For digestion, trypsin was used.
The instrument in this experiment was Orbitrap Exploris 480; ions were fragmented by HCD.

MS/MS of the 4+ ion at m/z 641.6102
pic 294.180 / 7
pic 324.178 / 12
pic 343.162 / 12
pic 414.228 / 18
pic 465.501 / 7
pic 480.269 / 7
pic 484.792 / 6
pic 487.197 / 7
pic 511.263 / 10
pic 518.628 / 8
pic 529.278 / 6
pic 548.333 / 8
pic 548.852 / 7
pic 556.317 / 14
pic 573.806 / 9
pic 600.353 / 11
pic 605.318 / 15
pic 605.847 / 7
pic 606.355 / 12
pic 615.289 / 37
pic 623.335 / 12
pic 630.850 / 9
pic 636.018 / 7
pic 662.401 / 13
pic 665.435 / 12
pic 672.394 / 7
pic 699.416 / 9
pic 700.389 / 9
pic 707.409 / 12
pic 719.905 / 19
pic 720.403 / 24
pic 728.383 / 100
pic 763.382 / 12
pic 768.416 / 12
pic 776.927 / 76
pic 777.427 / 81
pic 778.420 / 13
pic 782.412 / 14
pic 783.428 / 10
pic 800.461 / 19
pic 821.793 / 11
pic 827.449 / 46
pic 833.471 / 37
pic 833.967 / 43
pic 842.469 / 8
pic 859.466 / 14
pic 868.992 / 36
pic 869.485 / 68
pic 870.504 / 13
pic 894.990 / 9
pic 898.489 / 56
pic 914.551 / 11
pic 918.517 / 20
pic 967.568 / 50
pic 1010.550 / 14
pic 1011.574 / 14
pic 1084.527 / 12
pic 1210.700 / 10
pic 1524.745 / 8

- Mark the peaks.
  294.180 = y2; 343.162 = internal-IND; 414.228 = b7^2; 480.269 = y13^3; 548.333 = y10^2; 605.847 = y11^2; 615.289 = b5; 662.401 = y12^2; 700.389 = a6; 719.905 = y13^2; 720.403 = y13^2 13C; 728.383 = b6; 768.416 = y14-NH3^2; 776.927 = y14^2; 777.427 = y14^2 13C; 827.449 = b7; 833.471 = y15^2; 833.967 = y15^2 13C; 868.992 = y16^2; 870.504 = y8; 898.489 = b8; 918.517 = y17^2; 967.568 = y9; 1010.550 = b19^2; 1011.574 = b9; 1210.700 = y11

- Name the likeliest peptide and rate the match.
  KEDLEIVAINDLDKPAALAHLFK (very strong, 99%)

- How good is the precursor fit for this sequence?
  Compared with the calculated m/z (641.6087), the error amounts to +2.3 ppm.

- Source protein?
  Glyceraldehyde-3-phosphate dehydrogenase (BHS09_13545, A0A4Y6ATE4), residues 25 to 47; it is shared, with other genes numbering 1.